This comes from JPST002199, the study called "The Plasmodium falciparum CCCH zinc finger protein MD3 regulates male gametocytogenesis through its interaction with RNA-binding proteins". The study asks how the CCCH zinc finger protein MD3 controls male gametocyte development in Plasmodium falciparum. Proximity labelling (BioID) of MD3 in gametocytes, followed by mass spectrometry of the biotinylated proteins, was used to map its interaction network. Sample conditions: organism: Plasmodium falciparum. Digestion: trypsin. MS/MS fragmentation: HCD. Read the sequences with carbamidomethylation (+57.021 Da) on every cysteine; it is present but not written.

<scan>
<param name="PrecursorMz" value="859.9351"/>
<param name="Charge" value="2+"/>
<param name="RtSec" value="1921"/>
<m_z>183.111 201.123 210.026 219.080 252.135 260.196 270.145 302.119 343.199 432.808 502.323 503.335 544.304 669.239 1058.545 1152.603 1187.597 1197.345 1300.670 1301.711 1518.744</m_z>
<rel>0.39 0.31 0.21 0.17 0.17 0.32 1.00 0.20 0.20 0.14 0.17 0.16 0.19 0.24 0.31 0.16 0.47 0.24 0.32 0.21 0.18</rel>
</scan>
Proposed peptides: {"VTSMLENNDNVEIIK": 0.90}
PTMs: none | Chemical formula: C72H123N19O27S | Error: -0.0 ppm | Bonds covered: 6 of 14 | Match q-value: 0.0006 | Precursor neutral mass: 1717.856 Da | Order not fixed by the main ion series: V1-T2, S3-M4, N7-V11, E12-I13, I14-K15
Fragment annotation: 270.145 -> b3-18 | 1187.597 -> y10 | 183.111 -> b2-18 | 1300.670 -> y11 | 260.196 -> y2 | 1058.545 -> y9 | 201.123 -> b2 | 1518.744 -> y13 | 502.323 -> y4 | 219.080 -> internal SM